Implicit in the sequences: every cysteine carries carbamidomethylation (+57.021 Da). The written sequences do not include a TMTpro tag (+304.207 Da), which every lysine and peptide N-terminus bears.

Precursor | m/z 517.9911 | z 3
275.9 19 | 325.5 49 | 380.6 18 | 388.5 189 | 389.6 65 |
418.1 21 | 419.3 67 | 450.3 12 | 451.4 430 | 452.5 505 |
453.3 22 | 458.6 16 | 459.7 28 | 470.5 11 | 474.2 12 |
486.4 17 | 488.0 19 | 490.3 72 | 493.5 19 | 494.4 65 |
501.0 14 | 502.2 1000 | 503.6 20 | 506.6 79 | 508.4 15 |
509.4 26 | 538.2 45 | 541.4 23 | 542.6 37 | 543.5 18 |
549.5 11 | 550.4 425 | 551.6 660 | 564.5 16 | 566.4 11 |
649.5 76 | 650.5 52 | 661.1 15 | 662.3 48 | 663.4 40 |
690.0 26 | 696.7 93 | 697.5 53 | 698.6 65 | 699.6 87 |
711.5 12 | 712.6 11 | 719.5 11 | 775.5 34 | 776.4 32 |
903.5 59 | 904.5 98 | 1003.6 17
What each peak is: b6(2+) (502.2), b7(2+) (551.6), b5(2+) (452.5), y1 (451.4), y2 (550.4), b4(2+) (388.5), y3 (649.5), b5 (903.5), b3 (662.3), b4 (775.5)
Candidate peptides:
#1 IDELQVVK, 99%
Modifications: only the fixed ones
Monoisotopic mass: 1550.9529 Da
Matched intensity: 70%
Bonds covered: 5 of 7
From protein: E3 ubiquitin-protein ligase UBR5 (UBR5, O95071)
Organism: Homo sapiens

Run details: Species: Homo sapiens. Conditions of this sample: strain: HEK293T; material: cell lysate, soluble fraction after heating; treatment: thermal gradient 42-62 °C (PISA); fraction: 3. Digestion enzyme: trypsin. The spectra come from Orbitrap Eclipse, and fragmentation was by CID. Fragments were measured at unit resolution, so match them within 0.5 m/z.